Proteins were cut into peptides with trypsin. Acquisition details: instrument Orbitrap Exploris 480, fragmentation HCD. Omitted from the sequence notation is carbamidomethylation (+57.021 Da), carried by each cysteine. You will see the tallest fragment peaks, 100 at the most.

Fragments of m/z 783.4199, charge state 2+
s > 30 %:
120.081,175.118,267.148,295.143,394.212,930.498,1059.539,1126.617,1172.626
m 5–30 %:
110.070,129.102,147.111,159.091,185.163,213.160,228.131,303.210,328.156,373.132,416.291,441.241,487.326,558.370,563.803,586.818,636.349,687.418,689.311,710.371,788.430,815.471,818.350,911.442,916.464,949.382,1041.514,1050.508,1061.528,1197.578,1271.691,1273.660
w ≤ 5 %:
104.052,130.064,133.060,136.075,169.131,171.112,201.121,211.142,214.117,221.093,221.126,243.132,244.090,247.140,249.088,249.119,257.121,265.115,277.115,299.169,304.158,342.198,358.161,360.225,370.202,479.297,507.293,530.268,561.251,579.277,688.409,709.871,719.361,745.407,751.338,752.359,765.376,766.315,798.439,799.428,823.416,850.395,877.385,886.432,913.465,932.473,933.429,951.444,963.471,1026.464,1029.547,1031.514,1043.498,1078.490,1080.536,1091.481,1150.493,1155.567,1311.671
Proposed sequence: FFVLEDQEAALKR (confident)
Formula: C72H112N18O21
Error: +0.2 ppm
Share of listed intensity explained: 59%
Bonds covered: 10 of 12
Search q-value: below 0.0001
Precursor neutral mass: 1564.825 Da
Order not shown by the fragments: none
Peak assignments:
imm(F)	120.081
y1	175.118
int(VL-CO)	185.163
int(VL)	213.160
int(LE)	243.132
int(DQ)	244.090
a2	267.148
b2	295.143
y2	303.210
int(LED)	358.161
int(FVL)	360.225
int(EDQ)	373.132
b3	394.212
y3	416.291
a4	479.297
b4	507.293
y9^2	530.268
y5	558.370
y10^2	586.818
y6	687.418
y7-NH3	798.439
y7	815.471
y8-NH3	913.465
y8	930.498
y9	1059.539
y10	1172.626
y11	1271.691